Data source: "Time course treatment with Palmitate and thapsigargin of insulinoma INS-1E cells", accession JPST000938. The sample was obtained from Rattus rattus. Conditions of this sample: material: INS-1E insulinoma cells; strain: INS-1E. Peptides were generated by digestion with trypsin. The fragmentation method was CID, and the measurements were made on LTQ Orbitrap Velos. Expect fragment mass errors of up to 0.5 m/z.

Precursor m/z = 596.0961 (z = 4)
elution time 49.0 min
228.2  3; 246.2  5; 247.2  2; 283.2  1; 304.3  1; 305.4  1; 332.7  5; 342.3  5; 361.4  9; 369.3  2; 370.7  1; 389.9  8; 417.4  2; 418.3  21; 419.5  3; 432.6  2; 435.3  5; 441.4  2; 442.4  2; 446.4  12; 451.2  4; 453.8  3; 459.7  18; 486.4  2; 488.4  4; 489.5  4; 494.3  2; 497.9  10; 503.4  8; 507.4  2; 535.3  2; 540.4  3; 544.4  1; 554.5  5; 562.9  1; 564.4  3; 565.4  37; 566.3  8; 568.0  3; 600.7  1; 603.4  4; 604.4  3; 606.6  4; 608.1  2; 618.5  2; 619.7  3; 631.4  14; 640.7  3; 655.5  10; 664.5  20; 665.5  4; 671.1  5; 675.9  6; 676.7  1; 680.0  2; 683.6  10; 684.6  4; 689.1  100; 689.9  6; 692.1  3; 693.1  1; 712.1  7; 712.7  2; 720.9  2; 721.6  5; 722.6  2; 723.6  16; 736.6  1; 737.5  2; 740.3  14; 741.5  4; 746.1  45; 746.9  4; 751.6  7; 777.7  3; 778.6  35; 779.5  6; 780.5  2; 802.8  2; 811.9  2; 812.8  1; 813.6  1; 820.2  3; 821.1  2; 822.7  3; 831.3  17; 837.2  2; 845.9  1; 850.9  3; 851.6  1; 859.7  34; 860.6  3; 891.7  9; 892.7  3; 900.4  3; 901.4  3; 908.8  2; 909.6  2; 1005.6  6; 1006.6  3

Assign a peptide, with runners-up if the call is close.
1) (+304.21)-IFVGGLNPEATEEK(+304.21)IR [high]

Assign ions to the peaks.
689.1 [y9++], 746.1 [y10++], 565.4 [b2], 778.6 [b5], 859.7 [y13++], 418.3 [b1], 664.5 [b3], 459.7 [y9+++], 831.3 [y12++], 631.4 [y8-H2O++], 446.4 [b6++], 497.9 [y10+++], 655.5 [y15+++], 891.7 [b6], 566.3 [b2 13C], 779.5 [b5 13C], 1005.6 [b7], 721.6 [b4], 665.5 [b3 13C], 419.5 [b1 13C], 892.7 [b6 13C], 1006.6 [b7 13C], 722.6 [b4 13C]

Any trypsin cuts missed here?
1 skipped, after K14.

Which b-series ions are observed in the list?
b1, b2, b3, b4, b5, b6 and b7.

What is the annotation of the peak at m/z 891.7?
The peak at m/z 891.7 belongs to b6, i.e. the first 6 residues (IFVGGL), charge 1+.

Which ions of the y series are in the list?
y9, y10, y12, y13 and y15.